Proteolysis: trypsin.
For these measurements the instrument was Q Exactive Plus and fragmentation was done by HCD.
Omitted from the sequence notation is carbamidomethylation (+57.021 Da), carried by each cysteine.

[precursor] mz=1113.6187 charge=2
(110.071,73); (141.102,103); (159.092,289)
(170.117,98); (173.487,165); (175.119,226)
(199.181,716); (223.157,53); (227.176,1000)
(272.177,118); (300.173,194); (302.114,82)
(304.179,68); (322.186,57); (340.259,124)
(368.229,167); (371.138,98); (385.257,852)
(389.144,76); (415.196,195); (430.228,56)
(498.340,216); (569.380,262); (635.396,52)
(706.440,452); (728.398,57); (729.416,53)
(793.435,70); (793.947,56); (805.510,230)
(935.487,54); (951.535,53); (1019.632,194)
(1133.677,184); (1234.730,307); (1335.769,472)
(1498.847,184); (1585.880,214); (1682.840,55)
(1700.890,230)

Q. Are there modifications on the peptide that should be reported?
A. Affirmative: hydroxyisobutyrylation on K11.

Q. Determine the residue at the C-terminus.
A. Arginine (R).

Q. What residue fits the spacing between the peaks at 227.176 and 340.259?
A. A gap of 113.083 fits leucine or isoleucine (L/I), residue mass 113.084.

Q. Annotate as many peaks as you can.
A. y1 +R 175.119 | y3 +PL 385.257 | y4 +I 498.340 | y5 +A 569.380 | y6 +H 706.440 | y7 +V 805.510 | y8 +K(hib) 1019.632 | y9 +N 1133.677 | y10 +T 1234.730 | y11 +T 1335.769 | y12 +Y 1498.847 | y13 +S 1585.880 | y13^2 793.435 | y14 +D 1700.890 | b2 +LI 227.176 | b3 +I 340.259 | b6 +WDS 728.398 | y3-NH3 368.229 | y15-NH3^2 935.487 | a2 199.181 | int. IW-CO 272.177 | int. IW 300.173 | int. WD 302.114 | int. HAI 322.186 | int. WDS-H2O 371.138 | int. WDS 389.144 | int. IWD 415.196 | int. TNK(hib) 430.228 | immonium H 110.071 | immonium W 159.092

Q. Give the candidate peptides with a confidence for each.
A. LIIWDSYTTNK(hib)VHAIPLR 0.90

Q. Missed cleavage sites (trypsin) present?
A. It has none.

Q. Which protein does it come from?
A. Guanine nucleotide-binding protein G(I)/G(S)/G(T) subunit beta-2 (Gnb2, P62880), residues 79 to 96; the same sequence is also encoded elsewhere (other genes: 1).

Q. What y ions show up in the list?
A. y1, y3, y4, y5, y6, y7, y8, y9, y10, y11, y12, y13 and y14.

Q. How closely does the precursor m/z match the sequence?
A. The calculated m/z comes out at 1113.6177, for an error of +0.9 ppm.